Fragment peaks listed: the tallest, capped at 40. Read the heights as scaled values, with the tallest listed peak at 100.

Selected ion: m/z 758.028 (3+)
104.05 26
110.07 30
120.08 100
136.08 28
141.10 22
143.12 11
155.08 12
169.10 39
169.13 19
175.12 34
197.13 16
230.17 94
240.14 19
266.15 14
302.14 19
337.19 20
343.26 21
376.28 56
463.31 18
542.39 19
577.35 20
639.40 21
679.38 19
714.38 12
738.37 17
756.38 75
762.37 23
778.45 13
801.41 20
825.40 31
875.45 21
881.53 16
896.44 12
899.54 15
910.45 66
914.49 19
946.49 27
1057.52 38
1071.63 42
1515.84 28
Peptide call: (+229.16)-FTYDPGFMSTASC(+57.02)N(+0.98)SK(+229.16) - strong, 95%
Calculated mass: 2271.0594 Da
Explained intensity: 50%
Cleavages seen: 8 of 15
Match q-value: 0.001
Measured neutral mass: 2271.062 Da
Residues the ladder does not order: F1-D4, P5-G6, M8-T10, C13-N14
Assignments: 104.05 Imm-M; 120.08 Imm-F; 136.08 Imm-Y; 155.08 internal PG; 230.17 cleaved tag; 376.28 y1; 463.31 y2; 738.37 y4; 756.38 b4; 825.40 y5; 896.44 y6; 910.45 b6; 1057.52 b7

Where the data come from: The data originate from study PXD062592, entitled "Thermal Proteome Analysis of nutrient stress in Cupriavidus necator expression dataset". The sample comes from Cupriavidus necator H16. enzyme=trypsin. Recorded on Q Exactive. Note that fragments of known charge are reported as if singly charged.